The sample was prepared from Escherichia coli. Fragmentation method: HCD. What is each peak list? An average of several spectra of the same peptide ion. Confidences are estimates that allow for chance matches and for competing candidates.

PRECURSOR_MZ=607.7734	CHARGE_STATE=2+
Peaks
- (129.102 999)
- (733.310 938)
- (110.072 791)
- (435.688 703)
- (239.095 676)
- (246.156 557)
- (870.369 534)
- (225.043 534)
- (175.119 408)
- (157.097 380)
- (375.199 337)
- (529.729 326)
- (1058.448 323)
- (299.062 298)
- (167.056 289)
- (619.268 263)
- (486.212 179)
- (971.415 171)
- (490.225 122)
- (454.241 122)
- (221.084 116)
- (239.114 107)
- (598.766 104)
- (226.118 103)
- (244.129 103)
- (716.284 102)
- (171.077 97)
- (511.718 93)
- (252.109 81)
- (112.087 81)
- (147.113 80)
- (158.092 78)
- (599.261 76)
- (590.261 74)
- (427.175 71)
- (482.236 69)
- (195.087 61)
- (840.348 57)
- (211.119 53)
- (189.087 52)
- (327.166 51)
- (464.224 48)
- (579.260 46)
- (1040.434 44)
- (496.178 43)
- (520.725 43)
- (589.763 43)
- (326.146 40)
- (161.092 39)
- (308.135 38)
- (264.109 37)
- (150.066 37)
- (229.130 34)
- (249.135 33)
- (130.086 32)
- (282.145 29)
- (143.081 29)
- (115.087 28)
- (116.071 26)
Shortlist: {"GVSTHNEDEAR": 0.99}
Mods: none; Theoretical neutral mass: 1213.5323 Da; Cleavages seen: 10 of 10; Stretches of unproven order: none
Fragment ions:
110.07: immonium H
112.09: immonium R-NH3
129.10: a2
157.10: b2
158.09: y1-NH3
161.09: ST-CO internal
171.08: ST-H2O internal
175.12: y1
189.09: ST internal
211.12: TH-CO internal
226.12: b3-H2O
229.13: y2-NH3
239.11: TH internal
244.13: b3
246.16: y2
252.11: HN internal
308.14: STH-H2O internal
326.15: STH internal
327.17: b4-H2O
375.20: y3
427.18: y7-NH3++
435.69: y7++
454.24: a5
464.22: b5-H2O
482.24: b5
486.21: y8++
490.23: y4
496.18: HNED internal
529.73: y9++
579.26: y10++
598.77: parent-H2O++
599.26: parent-NH3++
619.27: y5
716.28: y6-NH3
733.31: y6
840.35: b8
870.37: y7
971.42: y8
1040.43: b10
1058.45: y9